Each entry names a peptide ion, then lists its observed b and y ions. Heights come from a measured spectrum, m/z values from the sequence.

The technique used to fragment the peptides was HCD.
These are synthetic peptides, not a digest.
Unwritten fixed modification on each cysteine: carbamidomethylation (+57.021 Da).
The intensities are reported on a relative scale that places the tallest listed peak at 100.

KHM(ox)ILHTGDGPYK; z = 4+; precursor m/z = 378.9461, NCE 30
133.584 2 b2^2
147.113 72 y1
204.118 53 y3^2
232.629 8 y4^2
266.161 17 b2
310.176 100 y2
350.511 8 b9^3
388.715 17 b6^2
407.229 37 y3
413.197 3 b3
437.706 11 y8^2
456.224 3 b12^3
464.250 47 y4
467.750 5 b8^2
494.248 3 y9^2
525.263 15 b9^2
553.774 34 b10^2
579.277 14 y5
636.299 25 y6
639.365 3 b5
737.346 14 y7

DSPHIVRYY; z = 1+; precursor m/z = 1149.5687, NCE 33
300.119 1 b3
345.145 1 y2
437.178 36 b4
501.246 4 y3
550.262 26 b5
600.314 5 y4
649.330 12 b6
713.398 3 y5
805.432 12 b7
850.457 2 y6
947.510 9 y7
968.495 5 b8
1034.542 100 y8

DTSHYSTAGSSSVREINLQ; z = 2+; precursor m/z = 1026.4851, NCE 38
147.076 19 y1
217.082 7 b2
260.160 7 y2
441.173 100 b4
604.236 38 b5
691.268 14 b6
772.431 11 y6
792.316 5 b7
871.500 8 y7
958.532 9 y8
1045.564 12 y9
1132.596 16 y10
1189.617 50 y11
1260.654 27 y12
1361.702 18 y13
1448.734 46 y14
1611.797 9 y15

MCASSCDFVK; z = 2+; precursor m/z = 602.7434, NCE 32
147.113 35 y1
246.181 15 y2
292.078 75 b2
363.116 15 b3
393.250 26 y3
508.277 11 y4
537.223 12 y9^2
668.307 10 y5
755.339 38 y6
842.371 100 y7
1073.439 49 y9

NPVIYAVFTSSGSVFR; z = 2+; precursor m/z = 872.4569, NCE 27
212.103 35 b2
311.171 94 b3
424.255 38 b4
587.319 11 b5
652.341 12 y6
658.356 23 b6
739.373 27 y7
757.424 13 b7
840.421 36 y8
987.489 80 y9
1086.558 59 y10
1157.595 64 y11
1320.658 100 y12
1433.742 53 y13
1532.811 8 y14

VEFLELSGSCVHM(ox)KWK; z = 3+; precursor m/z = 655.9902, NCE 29
147.113 37 y1
229.118 100 b2
333.192 11 y2
376.187 28 b3
461.287 6 y3
574.771 14 y9^2
608.323 11 y4
618.287 44 y10^2
674.829 47 y11^2
739.350 52 y12^2
745.381 14 y5
795.892 33 y13^2
817.389 6 b14^2
844.450 6 y6
869.426 85 y14^2
933.948 21 y15^2
1235.566 10 y10

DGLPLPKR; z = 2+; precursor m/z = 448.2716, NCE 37
173.056 8 b2
175.119 21 y1
257.179 1 y4^2
286.140 1 b3
303.214 1 y2
305.705 15 y5^2
362.247 1 y6^2
383.193 1 b4
400.267 61 y3
513.351 12 y4
610.404 100 y5
723.488 2 y6
780.509 1 y7

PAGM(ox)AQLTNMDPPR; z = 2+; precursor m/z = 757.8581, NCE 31
169.097 5 b2
175.119 15 y1
226.119 13 b3
369.224 100 y3
373.154 5 b4
444.191 2 b5
685.334 3 b7
729.335 3 y6
830.383 8 y7
943.467 8 y8
1071.525 7 y9
1142.562 7 y10
1146.492 13 b11
1346.619 2 y12

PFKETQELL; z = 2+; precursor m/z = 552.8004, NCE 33
132.102 39 y1
245.128 20 b2
245.186 39 y2
366.190 12 b6^2
373.223 17 b3
430.711 54 b7^2
487.253 32 b8^2
502.266 20 b4
603.314 12 b5
731.372 28 b6
732.377 7 y6
860.415 100 b7
973.499 18 b8
1007.541 17 y8

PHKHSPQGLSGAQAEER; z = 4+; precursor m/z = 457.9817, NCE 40
175.119 48 y1
235.119 40 b2
304.162 60 y2
363.214 9 b3
433.204 49 y3
435.222 24 b8^2
504.241 100 y4
532.269 10 y15^3
535.281 10 b10^2
563.791 40 b11^2
599.310 19 b12^2
632.300 22 y5
760.358 9 y7

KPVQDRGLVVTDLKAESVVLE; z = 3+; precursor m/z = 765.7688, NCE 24
148.060 38 y1
261.145 64 y2
360.213 6 y3
497.296 4 b9^2
546.830 7 b10^2
597.354 7 b11^2
654.867 12 b12^2
711.409 17 b13^2
775.457 11 b14^2
875.497 14 b16^2
919.013 7 b17^2
968.547 41 b18^2
1018.081 100 b19^2
1074.623 22 b20^2
1084.102 12 y20^2

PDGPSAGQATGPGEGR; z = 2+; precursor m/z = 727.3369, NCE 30
175.119 10 y1
213.087 24 b2
232.140 36 y2
270.108 27 b3
454.193 12 b5
515.257 25 y5
525.230 10 b6
572.279 51 y6
592.786 34 y13^2
621.297 59 y14^2
673.326 50 y7
678.811 11 y15^2
710.310 16 b8
744.363 55 y8
781.348 11 b9
872.422 18 y9
882.395 16 b10
929.444 100 y10
1000.481 30 y11
1087.513 11 y12
1184.565 16 y13
1222.533 9 b14
1241.587 17 y14
1356.614 19 y15